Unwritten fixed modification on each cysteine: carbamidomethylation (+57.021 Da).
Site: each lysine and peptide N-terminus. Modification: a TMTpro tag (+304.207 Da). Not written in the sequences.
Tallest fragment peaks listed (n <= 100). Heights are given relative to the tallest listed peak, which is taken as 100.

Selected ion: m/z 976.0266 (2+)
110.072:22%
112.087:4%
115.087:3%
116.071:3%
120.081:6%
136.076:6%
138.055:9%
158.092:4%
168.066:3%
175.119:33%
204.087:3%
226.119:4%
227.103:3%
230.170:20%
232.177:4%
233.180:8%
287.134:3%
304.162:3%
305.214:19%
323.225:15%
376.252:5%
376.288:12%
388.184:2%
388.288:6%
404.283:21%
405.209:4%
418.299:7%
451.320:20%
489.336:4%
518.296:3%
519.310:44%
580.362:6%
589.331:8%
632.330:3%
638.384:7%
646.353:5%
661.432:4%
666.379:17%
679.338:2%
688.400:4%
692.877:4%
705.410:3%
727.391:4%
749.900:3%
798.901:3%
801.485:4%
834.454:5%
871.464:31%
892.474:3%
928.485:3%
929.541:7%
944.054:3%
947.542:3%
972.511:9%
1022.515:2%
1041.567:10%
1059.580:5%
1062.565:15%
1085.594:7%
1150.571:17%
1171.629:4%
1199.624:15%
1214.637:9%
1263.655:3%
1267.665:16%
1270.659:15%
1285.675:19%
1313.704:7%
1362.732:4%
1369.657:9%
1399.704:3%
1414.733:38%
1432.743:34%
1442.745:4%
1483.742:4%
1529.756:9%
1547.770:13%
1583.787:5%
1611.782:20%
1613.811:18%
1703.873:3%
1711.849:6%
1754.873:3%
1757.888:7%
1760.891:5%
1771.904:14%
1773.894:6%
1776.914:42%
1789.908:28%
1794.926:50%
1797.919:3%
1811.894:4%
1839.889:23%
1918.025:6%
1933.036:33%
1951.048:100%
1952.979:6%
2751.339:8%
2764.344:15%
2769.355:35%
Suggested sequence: unknown

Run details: The sample originates from Python bivittatus. Experimental condition: material: heart ventricle tissue; mixed: pooled feeding timepoints (TMT multiplex). Proteins were subjected to digestion with trypsin. MS instrument: Q Exactive HF-X. Note that fragments of known charge are reported as if singly charged.